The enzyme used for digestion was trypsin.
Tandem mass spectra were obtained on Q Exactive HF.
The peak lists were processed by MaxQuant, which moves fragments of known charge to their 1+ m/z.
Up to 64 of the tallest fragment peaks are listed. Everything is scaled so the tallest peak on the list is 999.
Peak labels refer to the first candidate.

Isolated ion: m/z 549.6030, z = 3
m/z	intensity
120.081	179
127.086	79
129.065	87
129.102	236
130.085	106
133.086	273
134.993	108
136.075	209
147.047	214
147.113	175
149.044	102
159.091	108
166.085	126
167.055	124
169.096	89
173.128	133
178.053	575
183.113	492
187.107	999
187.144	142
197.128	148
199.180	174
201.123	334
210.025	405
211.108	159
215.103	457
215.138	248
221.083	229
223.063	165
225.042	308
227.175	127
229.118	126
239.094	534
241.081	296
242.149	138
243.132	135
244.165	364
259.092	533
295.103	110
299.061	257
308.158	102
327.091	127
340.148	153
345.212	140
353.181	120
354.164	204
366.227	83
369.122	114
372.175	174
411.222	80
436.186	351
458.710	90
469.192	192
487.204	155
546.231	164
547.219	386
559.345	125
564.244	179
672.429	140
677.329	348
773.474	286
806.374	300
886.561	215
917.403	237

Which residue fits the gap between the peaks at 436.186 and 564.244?
For a gap of 128.058, the match is glutamine (Q), with residue mass 128.059.

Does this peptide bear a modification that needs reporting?
Yes; carbamidomethylation on C11.

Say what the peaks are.
129.102 y1-H2O, 130.085 y1-NH3, 147.113 y1, 201.123 a2, 211.108 b2-H2O, 229.118 b2, 340.148 b3-H2O, 354.164 int EEL-H2O, 372.175 int EEL, 436.186 y3, 458.710 y7-H2O(2+), 469.192 b4-H2O, 487.204 b4, 546.231 y4-H2O, 547.219 y4-NH3, 564.244 y4, 677.329 y5, 806.374 y6, 917.403 y7-NH3

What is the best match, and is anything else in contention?
EVEELLQEIQC[+57.0215]EK [99%]

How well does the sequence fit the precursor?
The deviation from the calculated m/z of 549.6029 is +0.2 ppm.

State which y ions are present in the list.
y1, y3, y4, y5 and y6.

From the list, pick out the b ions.
b2 and b4.